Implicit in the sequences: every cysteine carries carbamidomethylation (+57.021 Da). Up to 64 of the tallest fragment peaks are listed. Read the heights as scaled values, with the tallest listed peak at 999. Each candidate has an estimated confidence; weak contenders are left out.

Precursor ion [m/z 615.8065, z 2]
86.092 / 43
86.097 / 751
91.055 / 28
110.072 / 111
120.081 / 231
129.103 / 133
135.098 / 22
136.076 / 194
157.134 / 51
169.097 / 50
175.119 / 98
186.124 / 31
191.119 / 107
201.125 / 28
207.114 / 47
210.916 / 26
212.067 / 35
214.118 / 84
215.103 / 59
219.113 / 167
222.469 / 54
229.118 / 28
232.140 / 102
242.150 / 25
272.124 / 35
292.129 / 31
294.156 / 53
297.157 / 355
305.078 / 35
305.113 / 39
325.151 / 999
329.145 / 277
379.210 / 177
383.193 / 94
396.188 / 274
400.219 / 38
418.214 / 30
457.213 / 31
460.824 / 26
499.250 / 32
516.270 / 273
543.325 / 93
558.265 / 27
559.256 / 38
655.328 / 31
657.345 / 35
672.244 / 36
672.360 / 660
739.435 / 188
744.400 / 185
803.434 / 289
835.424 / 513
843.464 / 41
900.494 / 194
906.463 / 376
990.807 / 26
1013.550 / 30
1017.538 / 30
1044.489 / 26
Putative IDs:
- GN(-nh3)GLAYGVHFGR (70%)
Precursor neutral mass: 1229.598 Da
Matched peaks: [(175.119, "y1"), (232.140, "y2"), (379.210, "y3"), (516.270, "y4"), (672.360, "y6"), (835.424, "y7"), (418.214, "y7^2"), (906.463, "y8"), (212.067, "b3"), (325.151, "b4"), (396.188, "b5"), (559.256, "b6"), (655.328, "y6-NH3"), (297.157, "a4"), (242.150, "GLA internal"), (292.129, "AYG internal"), (294.156, "GVH internal"), (86.097, "imm L/I"), (110.072, "imm H"), (120.081, "imm F"), (136.076, "imm Y")]

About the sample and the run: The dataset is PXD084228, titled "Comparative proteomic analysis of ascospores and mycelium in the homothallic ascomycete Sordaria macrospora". This sample is of Sordaria macrospora origin. Sample conditions: genotype: wild type; medium: SWG medium. Digestion was done with trypsin. The mass spectrometer used was Q Exactive HF, with HCD as the fragmentation method.